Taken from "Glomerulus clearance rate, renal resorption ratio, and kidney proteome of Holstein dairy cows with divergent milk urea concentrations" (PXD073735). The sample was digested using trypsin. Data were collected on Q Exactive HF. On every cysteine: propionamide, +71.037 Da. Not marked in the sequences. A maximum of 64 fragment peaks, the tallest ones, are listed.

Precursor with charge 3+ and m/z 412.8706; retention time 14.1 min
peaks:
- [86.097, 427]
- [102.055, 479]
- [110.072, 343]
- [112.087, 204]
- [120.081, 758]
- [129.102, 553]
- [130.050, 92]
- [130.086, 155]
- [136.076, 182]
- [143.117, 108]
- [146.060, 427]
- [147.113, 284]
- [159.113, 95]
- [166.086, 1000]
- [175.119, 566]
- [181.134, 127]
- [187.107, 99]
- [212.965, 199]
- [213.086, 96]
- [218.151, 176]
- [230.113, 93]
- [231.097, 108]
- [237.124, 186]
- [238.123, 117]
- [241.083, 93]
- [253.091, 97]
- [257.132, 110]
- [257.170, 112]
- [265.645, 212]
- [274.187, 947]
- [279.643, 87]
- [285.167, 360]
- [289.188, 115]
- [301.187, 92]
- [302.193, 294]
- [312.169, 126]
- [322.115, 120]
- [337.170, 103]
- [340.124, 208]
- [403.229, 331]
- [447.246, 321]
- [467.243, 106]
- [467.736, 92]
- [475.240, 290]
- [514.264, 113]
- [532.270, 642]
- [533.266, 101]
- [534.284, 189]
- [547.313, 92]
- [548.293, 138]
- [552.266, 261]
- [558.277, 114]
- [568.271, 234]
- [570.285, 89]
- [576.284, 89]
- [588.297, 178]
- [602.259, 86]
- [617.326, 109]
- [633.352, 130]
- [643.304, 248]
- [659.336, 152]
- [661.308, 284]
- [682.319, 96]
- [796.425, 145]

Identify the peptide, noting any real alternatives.
RQW[Trp->Kynurenin]TEEEVR (prob. 0.90)

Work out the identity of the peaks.
102.055  imm E
112.087  imm R-NH3
175.119  y1
238.123  b3²⁺
257.170  a2
274.187  y2
279.643  b4-H2O²⁺
285.167  b2
403.229  y3
447.246  a3
475.240  b3
514.264  y4-H2O
532.270  y4
548.293  a4
558.277  b4-H2O
576.284  b4
643.304  y5-H2O
661.308  y5

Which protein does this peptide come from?
Dipeptidase 1 (DPEP1, Q3SZM7), residues 331 to 339.